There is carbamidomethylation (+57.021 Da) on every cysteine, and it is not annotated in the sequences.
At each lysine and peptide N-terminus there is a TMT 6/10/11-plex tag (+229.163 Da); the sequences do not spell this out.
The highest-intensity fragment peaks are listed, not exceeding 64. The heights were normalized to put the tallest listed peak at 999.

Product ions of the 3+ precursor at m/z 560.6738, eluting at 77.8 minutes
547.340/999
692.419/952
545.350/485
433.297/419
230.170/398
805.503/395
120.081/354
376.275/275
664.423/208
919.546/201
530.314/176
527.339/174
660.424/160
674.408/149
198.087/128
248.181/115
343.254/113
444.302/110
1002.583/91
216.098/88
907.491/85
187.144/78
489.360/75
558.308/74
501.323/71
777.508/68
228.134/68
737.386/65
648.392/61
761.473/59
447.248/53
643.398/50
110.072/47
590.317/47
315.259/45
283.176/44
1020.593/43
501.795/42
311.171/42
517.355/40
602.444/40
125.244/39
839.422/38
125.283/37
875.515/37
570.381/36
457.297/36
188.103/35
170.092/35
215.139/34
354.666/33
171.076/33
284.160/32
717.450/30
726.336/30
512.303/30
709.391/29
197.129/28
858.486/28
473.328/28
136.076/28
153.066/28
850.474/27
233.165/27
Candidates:
- LTTFINTLNGK [very strong]
PTMs: only the fixed ones | Chemical formula: C71[13C]8H132N16[15N]2O21 | Intensity explained: 82% | Bond coverage: 10 of 10
Peak labels:
547.340/999 y(3)
692.419/952 b(4)
545.350/485 b(3)
433.297/419 y(2)
230.170/398 cleaved tag
805.503/395 b(5)
120.081/354 Imm-F
376.275/275 y(1)
664.423/208 a(4)
919.546/201 b(6)
530.314/176 y(3)-NH3
527.339/174 b(3)-H2O
660.424/160 y(4)
674.408/149 b(4)-H2O
198.087/128 NT-H2O internal
248.181/115 ?
343.254/113 b(1)
444.302/110 b(2)
1002.583/91 b(7)-H2O
216.098/88 NT internal
907.491/85 ?
187.144/78 TL-CO internal
489.360/75 ?
558.308/74 ?
501.323/71 ?
777.508/68 a(5)
228.134/68 IN internal
737.386/65 ?
648.392/61 ?
761.473/59 y(5)
447.248/53 ?
643.398/50 y(4)-NH3
110.072/47 ?
590.317/47 ?
315.259/45 a(1)
283.176/44 ?
1020.593/43 b(7)
501.795/42 ?
311.171/42 ?
517.355/40 a(3)
602.444/40 ?
125.244/39 ?
839.422/38 ?
125.283/37 ?
875.515/37 y(6)
570.381/36 ?
457.297/36 ?
188.103/35 NT-CO internal
170.092/35 ?
215.139/34 TL internal
354.666/33 ?
171.076/33 ?
284.160/32 ?
717.450/30 ?
726.336/30 ?
512.303/30 ?
709.391/29 ?
197.129/28 TL-H2O internal
858.486/28 y(6)-NH3
473.328/28 ?
136.076/28 ?
153.066/28 ?
850.474/27 ?
233.165/27 ?

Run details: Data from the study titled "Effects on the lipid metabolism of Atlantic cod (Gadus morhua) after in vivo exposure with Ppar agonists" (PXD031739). The sample originates from Gadus morhua. Experimental condition: material: liver. Digestion was done with trypsin. Fragment spectra were generated by HCD and measured on Q Exactive.